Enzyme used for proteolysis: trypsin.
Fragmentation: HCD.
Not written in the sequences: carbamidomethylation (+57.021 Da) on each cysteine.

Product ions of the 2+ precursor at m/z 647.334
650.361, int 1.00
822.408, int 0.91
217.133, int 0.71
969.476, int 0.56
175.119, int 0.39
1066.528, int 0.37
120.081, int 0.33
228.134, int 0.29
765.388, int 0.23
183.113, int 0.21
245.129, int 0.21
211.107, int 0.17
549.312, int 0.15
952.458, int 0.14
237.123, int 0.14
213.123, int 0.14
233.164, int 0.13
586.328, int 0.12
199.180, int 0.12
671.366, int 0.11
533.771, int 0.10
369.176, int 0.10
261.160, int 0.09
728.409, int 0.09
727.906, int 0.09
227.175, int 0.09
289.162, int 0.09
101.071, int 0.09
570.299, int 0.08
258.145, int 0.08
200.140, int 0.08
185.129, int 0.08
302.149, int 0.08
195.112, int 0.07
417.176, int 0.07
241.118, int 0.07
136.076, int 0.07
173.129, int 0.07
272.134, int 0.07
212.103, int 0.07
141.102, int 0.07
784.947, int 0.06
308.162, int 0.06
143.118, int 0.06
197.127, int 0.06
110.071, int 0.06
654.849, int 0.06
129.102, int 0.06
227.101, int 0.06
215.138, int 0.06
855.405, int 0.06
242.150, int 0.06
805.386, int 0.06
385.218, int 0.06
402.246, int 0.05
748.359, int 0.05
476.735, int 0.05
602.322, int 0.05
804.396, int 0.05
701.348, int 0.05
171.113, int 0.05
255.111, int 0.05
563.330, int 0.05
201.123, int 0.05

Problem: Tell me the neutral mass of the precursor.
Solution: It is 1292.653 Da, since (m/z − 1.00728) × 2 gives that value.

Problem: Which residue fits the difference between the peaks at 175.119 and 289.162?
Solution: The separation is 114.043, consistent with asparagine (N) at residue mass 114.043.

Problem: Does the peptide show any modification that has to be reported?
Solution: Yes - deamidation on N6.

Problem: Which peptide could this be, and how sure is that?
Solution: LNPFGN(deam)TFLNR (0.99)

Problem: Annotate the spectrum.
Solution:
* 650.361 = y5
* 822.408 = y7
* 217.133 = PF-CO internal
* 969.476 = y8
* 175.119 = y1
* 1066.528 = y9
* 120.081 = immonium F
* 228.134 = b2
* 765.388 = y6
* 245.129 = PF internal
* 211.107 = b2-NH3
* 549.312 = y4
* 952.458 = y8-NH3
* 233.164 = FL-CO internal
* 533.771 = y9 2+
* 261.160 = FL internal
* 289.162 = y2
* 200.140 = a2
* 302.149 = PFG internal
* 417.176 = PFGN(deam) internal
* 272.134 = y2-NH3
* 212.103 = NP internal
* 308.162 = b3-NH3
* 805.386 = y7-NH3
* 385.218 = y3-NH3
* 402.246 = y3
* 748.359 = y6-NH3
* 804.396 = y7-H2O

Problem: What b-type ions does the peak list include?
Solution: b2.

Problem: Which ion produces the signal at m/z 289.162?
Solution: m/z 289.162 is due to y2, that is, the last 2 residues (NR), charge 1+.